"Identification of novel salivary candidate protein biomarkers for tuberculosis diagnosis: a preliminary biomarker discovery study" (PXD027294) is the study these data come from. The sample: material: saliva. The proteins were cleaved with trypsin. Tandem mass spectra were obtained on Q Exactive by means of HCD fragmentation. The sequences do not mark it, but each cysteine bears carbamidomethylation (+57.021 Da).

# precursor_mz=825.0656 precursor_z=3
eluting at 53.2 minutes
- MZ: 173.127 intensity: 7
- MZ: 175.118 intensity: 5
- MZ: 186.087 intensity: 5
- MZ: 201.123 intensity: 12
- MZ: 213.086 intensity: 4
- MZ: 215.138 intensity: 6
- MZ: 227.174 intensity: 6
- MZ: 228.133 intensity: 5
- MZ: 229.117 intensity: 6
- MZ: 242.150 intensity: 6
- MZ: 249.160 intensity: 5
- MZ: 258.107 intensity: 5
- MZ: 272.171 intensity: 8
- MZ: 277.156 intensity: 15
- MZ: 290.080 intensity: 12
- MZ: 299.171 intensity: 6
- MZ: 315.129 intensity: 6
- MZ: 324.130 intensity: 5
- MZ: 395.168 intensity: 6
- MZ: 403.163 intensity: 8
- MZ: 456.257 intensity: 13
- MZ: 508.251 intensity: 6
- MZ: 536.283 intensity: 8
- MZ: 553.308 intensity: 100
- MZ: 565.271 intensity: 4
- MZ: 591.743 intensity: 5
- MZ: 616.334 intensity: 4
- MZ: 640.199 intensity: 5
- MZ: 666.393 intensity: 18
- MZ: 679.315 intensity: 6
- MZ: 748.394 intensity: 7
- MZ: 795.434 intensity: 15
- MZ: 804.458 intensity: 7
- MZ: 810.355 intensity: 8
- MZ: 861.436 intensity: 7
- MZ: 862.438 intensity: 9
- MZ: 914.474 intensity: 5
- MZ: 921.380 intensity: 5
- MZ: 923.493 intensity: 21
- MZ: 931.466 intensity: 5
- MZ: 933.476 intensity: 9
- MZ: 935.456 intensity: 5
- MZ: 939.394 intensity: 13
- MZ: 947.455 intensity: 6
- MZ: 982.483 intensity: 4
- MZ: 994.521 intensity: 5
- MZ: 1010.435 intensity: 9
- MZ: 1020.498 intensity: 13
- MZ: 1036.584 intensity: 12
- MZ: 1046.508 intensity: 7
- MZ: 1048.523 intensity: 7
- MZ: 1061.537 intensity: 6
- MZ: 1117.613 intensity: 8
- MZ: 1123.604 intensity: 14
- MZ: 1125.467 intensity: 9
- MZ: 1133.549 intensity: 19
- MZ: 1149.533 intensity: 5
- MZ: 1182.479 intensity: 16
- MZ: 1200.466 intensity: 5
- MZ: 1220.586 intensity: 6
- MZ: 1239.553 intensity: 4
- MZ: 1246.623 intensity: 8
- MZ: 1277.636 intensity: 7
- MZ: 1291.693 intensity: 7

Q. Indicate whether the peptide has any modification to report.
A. The answer is no.

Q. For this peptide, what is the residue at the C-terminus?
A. Arginine (R).

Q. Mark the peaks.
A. {"175.118": "y1+ +R", "272.171": "y2+ +P", "456.257": "y4+ +PS", "553.308": "y5+ +P", "277.156": "y5++", "666.393": "y6+ +L", "795.434": "y7+ +E", "923.493": "y8+ +Q", "1036.584": "y9+ +L", "1123.604": "y10+ +S", "1291.693": "y12+ +PA", "324.130": "b3+ +EGH", "395.168": "b4+ +A", "508.251": "b5+ +L", "565.271": "b6+ +G", "679.315": "b8+ +GG", "810.355": "b9+ +M", "939.394": "b10+ +E", "1010.435": "b11+ +A", "1125.467": "b12+ +D", "1182.479": "b13+ +G", "591.743": "b13++", "536.283": "y5-NH3+", "921.380": "b10-H2O+", "173.127": "int SL-CO", "201.123": "int SL", "228.133": "int LGG", "242.150": "int LQ", "258.107": "int QE", "299.171": "int ALGG"}

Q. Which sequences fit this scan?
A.
1) EGHALGGGMEADGPASLQELPPSPR (0.99)

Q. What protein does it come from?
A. F-box only protein 50 (NCCRP1, Q6ZVX7), residues 6 to 30.

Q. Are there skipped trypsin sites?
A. It has none.